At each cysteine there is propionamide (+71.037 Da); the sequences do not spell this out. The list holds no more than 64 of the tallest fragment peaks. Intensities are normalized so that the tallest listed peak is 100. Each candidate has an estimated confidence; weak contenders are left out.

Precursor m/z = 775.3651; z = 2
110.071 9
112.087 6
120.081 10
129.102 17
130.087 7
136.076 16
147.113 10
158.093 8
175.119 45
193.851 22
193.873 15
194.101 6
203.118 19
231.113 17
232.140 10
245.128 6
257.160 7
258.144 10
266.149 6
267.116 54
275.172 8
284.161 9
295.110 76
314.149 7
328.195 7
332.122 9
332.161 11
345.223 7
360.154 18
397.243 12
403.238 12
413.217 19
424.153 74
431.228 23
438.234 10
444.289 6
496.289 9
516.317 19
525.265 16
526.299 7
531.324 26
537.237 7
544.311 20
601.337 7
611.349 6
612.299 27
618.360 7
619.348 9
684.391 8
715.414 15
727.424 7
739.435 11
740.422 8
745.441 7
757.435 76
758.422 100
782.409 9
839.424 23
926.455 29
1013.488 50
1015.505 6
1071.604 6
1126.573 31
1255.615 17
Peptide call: M[Oxidation]FELSSGGISSYQK (0.99)
Formula: C67H104N16O24S | Theoretical neutral mass: 1548.7130 Da | Error: +1.7 ppm | Backbone bonds with an ion: 11 of 13 | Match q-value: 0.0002 | Observed mass: 1548.716 Da
Assigned peaks: imm(F) 120.08, y1-18 129.10, y1-17 130.09, imm(Y) 136.08, y1 147.11, b2-64 231.11, y2-18 257.16, y2-17 258.14, a2 267.12, y2 275.17, b2 295.11, b3-64 360.15, b3 424.15, y3 438.23, y4 525.27, b4 537.24, y5 612.30, y7 782.41, y8 839.42, y9 926.46, y10 1013.49, y11 1126.57, y12 1255.62

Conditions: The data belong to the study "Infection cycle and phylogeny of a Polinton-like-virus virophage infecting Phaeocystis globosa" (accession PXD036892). Viral lysates: SDS lysis, SDS-PAGE and in-gel trypsin digestion, 60 min gradient. Cells: SDS lysis, bead beating and sonication, S-Trap in-solution trypsin digestion, 120 min gradient. Nano-LC-MS/MS on Q Exactive Plus or HF, positive mode, data-dependent HCD. Conditions of this sample: method: Q Exactive HF. The protease used was trypsin. The spectra were recorded with HCD fragmentation.